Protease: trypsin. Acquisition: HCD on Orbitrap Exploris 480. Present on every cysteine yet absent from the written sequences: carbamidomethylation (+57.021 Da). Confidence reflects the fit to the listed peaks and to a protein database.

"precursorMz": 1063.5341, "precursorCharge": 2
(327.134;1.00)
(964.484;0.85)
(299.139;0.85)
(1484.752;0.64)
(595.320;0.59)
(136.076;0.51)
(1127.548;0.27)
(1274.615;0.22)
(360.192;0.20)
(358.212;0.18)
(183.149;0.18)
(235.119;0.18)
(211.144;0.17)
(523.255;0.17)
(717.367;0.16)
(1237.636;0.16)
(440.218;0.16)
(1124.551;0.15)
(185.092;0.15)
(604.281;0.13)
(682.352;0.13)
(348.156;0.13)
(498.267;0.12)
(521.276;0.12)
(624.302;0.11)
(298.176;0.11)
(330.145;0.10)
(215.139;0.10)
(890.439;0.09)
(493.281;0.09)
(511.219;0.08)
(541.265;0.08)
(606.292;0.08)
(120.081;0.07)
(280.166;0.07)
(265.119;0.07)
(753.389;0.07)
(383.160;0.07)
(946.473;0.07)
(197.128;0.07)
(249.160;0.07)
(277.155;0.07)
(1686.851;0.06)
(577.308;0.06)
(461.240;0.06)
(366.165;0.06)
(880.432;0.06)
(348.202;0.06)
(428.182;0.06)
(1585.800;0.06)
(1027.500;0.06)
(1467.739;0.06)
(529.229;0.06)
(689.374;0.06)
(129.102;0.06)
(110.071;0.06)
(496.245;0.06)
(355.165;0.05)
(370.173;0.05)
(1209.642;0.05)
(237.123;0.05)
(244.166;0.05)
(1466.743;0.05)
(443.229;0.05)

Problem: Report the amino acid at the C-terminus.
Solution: Alanine, written A.

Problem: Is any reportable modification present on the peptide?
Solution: No reportable modification.

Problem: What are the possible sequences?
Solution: YYITTPIFYPNASPHIGTA
Assignment confidence: 0.99

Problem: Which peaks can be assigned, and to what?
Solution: 110.071 is imm H, 120.081 is imm F, 136.076 is imm Y, 183.149 is internal-PI-CO, 185.092 is internal-SP, 197.128 is internal-IT-H2O, 211.144 is internal-PI, 215.139 is internal-IT, 235.119 is internal-PH, 249.160 is internal-YI-CO, 277.155 is internal-YI, 299.139 is a_2, 327.134 is b_2, 348.202 is internal-PHI, 358.212 is internal-PIF, 370.173 is internal-PNAS, 440.218 is b_3, 498.267 is y_5, 521.276 is internal-PIFY, 523.255 is b_4-H2O, 541.265 is b_4, 577.308 is y_6-H2O, 595.320 is y_6, 604.281 is internal-PNASPH, 624.302 is b_5-H2O, 682.352 is y_7, 753.389 is y_8, 946.473 is y_10-H2O, 964.484 is y_10, 1127.548 is y_11, 1274.615 is y_12, 1466.743 is y_14-H2O, 1467.739 is y_14-H2O isotope, 1484.752 is y_14, 1585.800 is y_15, 1686.851 is y_16

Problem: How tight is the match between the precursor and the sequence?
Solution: From the calculated m/z, 1063.5333, an error of +0.8 ppm follows.